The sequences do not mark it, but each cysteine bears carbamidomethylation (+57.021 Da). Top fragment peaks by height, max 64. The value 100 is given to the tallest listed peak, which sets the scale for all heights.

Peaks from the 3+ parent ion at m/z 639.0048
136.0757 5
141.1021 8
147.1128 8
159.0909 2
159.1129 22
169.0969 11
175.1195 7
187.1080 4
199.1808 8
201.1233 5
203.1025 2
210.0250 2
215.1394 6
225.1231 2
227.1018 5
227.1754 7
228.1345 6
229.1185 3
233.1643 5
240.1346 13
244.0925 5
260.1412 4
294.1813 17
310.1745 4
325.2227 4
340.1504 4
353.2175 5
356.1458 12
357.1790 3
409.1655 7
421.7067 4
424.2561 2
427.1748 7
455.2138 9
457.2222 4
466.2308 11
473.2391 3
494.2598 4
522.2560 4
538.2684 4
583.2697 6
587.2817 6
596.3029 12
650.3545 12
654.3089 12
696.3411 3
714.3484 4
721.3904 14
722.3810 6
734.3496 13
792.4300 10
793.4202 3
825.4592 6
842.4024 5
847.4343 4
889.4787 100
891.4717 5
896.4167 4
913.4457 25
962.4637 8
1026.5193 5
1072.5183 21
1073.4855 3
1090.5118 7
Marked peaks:
ion	m/z
y1 +K	147.1128
y2 +F	294.1813
y4 +GD	466.2308
y6 +LA	650.3545
y7 +A	721.3904
y8 +A	792.4300
y9 +P	889.4787
b2 +MK	260.1412
b6	714.3484
b7 +Q	842.4024
b7++	421.7067
b8 +A	913.4457
b8++	457.2222
b9 +L	1026.5193
b6-H2O	696.3411
b8-NH3	896.4167
internal PA-CO	141.1021
internal PA	169.0969
internal EV-CO	201.1233
internal PE	227.1018
internal VQ	228.1345
internal EV	229.1185
internal PAA	240.1346
internal AGD	244.0925
internal ALPA	353.2175
internal PEE	356.1458
internal EVQ	357.1790
internal PAALA	424.2561
internal PEEV	455.2138
internal PEEVQ	583.2697
internal PEEVQA	654.3089
Candidate: MKPEEVQALPAALAGDFK
Probability correct: 99%
Chemical formula: C86H139N21O26S
Theoretical neutral mass: 1913.9921 Da
Mass error: +0.3 ppm
Cleavages seen: 11 of 17
Precursor neutral mass: 1913.993 Da
Order not fixed by the main ion series: M1-K2, P3-V6, L13-A14, G15-D16

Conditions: The sample comes from Verticillium dahliae JR2. Mycelia grown 2 days in simulated xylem medium in light; GFP-trap pull-down; chloroform-methanol extraction; trypsin digestion with RapiGest; StageTip cleanup; LC-MS/MS on Q Exactive HF (HCD); MaxQuant/Perseus label-free analysis. Sample conditions: strain: JR2; material: mycelium; medium: simulated xylem medium; time: 2 days; extract: GFP pull-down eluate. For digestion, trypsin was used. The spectra were recorded on Q Exactive HF. Multiply charged fragments may be listed at their singly charged m/z, since the data were charge-deconvoluted.